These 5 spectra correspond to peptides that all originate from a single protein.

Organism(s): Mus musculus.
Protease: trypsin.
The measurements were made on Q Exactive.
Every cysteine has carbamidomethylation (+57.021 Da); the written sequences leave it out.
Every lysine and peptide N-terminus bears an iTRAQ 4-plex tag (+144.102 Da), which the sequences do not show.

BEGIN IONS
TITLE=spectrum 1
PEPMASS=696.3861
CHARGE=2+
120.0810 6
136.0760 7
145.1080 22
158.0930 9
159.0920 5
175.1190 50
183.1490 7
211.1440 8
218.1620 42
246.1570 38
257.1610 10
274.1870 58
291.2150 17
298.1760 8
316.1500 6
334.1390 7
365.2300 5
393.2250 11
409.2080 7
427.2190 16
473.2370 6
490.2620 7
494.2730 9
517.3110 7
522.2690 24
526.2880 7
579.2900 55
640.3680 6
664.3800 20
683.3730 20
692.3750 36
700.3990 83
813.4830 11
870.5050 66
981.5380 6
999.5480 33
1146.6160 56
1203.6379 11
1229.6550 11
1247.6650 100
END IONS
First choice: TFEGLPLSEVR
How sure: 99%
Peak identities:
175.12	y1
274.19	y2
490.26	y4
700.40	y6
813.48	y7
870.51	y8
999.55	y9
1146.62	y10
246.16	b1
393.23	b2
522.27	b3
579.29	b4
692.38	b5
158.09	y1-NH3
257.16	y2-NH3
473.24	y4-NH3
683.37	y6-NH3
981.54	y9-H2O
218.16	a1
365.23	a2
494.27	a3
664.38	a5
183.15	int LP-CO
211.14	int LP
298.18	int PLS
316.15	int SEV
334.14	int FEG
427.22	int PLSE
526.29	int PLSEV
120.08	imm. F
145.11	tag ion

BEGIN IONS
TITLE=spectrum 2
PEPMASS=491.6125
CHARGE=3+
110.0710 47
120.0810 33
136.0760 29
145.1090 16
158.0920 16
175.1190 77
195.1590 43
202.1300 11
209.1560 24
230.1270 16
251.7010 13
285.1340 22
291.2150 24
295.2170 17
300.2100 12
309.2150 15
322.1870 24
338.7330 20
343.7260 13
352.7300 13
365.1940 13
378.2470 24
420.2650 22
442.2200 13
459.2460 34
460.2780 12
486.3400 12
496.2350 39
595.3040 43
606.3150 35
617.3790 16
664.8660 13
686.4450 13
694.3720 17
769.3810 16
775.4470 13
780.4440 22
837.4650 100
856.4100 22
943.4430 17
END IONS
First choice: KLSSYFHFR
How sure: 99%
Peak identities:
175.12	y1
322.19	y2
459.25	y3
230.13	y3^2
606.32	y4
769.38	y5
856.41	y6
943.44	y7
209.16	b1^2
309.22	b3^2
352.73	b4^2
158.09	y1-NH3
442.22	y3-NH3
300.21	b3-H2O^2
686.45	b4-H2O
343.73	b4-H2O^2
285.13	int FH
110.07	imm. H
120.08	imm. F
136.08	imm. Y
145.11	tag ion

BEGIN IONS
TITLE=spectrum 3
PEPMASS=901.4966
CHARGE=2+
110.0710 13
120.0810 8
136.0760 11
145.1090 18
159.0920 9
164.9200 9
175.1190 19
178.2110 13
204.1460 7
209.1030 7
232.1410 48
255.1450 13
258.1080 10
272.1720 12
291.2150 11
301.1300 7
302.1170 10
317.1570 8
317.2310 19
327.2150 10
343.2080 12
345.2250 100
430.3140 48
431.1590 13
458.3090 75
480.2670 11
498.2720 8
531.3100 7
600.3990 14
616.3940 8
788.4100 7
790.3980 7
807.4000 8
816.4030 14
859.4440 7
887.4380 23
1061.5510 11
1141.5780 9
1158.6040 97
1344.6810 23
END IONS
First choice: SLLWPGLTFYHAPR
How sure: 99%
Peak identities:
175.12	y1
272.17	y2
343.21	y3
480.27	y4
790.40	y6
1061.55	y9
1158.60	y10
1344.68	y11
232.14	b1
345.23	b2
458.31	b3
255.15	y2-NH3
1141.58	y10-NH3
327.22	b2-H2O
204.15	a1
317.23	a2
430.31	a3
209.10	int HA
301.13	int YH
110.07	imm. H
120.08	imm. F
136.08	imm. Y
159.09	imm. W
145.11	tag ion

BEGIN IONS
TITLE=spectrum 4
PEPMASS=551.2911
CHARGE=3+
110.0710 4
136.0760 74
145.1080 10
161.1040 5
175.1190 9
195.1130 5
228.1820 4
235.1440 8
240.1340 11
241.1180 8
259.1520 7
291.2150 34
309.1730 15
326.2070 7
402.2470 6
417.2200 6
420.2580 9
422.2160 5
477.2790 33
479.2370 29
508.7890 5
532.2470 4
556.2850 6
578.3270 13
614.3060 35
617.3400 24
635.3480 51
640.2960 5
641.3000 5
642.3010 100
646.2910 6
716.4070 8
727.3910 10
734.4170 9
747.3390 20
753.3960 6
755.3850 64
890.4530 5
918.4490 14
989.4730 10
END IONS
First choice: NYGYIYVGTGEK
How sure: 99%
Peak identities:
291.22	y1
420.26	y2
477.28	y3
578.33	y4
635.35	y5
734.42	y6
259.15	b1
422.22	b2
479.24	b3
642.30	b4
755.39	b5
918.45	b6
402.25	y2-H2O
617.34	y5-H2O
309.17	y5-H2O^2
716.41	y6-H2O
614.31	a4
727.39	a5
890.45	a6
136.08	imm. Y
145.11	tag ion

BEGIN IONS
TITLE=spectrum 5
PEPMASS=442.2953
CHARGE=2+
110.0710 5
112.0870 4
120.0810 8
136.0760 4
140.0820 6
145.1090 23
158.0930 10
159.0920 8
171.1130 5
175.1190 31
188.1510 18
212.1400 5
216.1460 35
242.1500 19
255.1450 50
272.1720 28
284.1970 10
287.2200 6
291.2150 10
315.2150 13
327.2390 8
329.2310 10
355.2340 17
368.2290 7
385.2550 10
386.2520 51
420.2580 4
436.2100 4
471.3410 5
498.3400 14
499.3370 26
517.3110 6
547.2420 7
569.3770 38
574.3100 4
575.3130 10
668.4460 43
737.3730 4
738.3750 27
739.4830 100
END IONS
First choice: AVAIIPR
How sure: 99%
Peak identities:
175.12	y1
272.17	y2
385.26	y3
498.34	y4
569.38	y5
668.45	y6
216.15	b1
315.22	b2
386.25	b3
499.34	b4
158.09	y1-NH3
255.15	y2-NH3
368.23	y3-NH3
188.15	a1
287.22	a2
471.34	a4
171.11	int VA
284.20	int VAI
112.09	imm. R-NH3
145.11	tag ion

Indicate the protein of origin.
Radial spoke head protein 9 homolog (Rsph9, Q9D9V4).

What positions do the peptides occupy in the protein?
AVAIIPR (150-156), TFEGLPLSEVR (172-182), KLSSYFHFR (183-191), SLLWPGLTFYHAPR (241-254), NYGYIYVGTGEK (257-268).

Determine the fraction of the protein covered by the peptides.
Coverage by residue: 53 of 276 (19%).